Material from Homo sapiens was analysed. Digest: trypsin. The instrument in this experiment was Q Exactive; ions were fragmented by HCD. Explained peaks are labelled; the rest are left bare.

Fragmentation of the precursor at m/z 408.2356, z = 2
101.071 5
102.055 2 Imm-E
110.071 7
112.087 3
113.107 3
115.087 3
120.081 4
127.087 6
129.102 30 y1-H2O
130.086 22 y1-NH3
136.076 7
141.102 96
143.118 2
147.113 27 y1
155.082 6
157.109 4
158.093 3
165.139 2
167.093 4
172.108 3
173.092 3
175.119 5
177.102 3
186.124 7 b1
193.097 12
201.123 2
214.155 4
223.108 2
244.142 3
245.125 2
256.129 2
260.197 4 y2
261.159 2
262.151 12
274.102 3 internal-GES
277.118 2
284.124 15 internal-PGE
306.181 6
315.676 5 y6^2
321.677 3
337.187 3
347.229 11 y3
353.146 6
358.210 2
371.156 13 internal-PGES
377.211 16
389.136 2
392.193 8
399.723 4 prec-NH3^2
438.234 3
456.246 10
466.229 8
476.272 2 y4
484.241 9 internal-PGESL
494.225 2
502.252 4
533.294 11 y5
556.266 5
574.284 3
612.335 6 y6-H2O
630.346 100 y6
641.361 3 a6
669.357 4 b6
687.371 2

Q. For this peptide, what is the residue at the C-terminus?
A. Residue: lysine (K).

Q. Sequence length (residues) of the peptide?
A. 7 amino acid residues.

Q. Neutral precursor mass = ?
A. From (m/z − 1.00728) × 2 we get 814.457 Da.

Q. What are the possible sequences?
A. [Carbamidomethyl]-KPGESLK
Assignment confidence: strong

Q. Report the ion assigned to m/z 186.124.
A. It is b1 at m/z 186.124: the first residue (K), charge 1+.

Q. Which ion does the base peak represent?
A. The ion at m/z 630.346 is y6, corresponding to the last 6 residues (PGESLK), charge 1+.

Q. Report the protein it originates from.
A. Immunoglobulin heavy variable 5-51 (IGHV5-51, A0A0C4DH38), residues 32 to 38.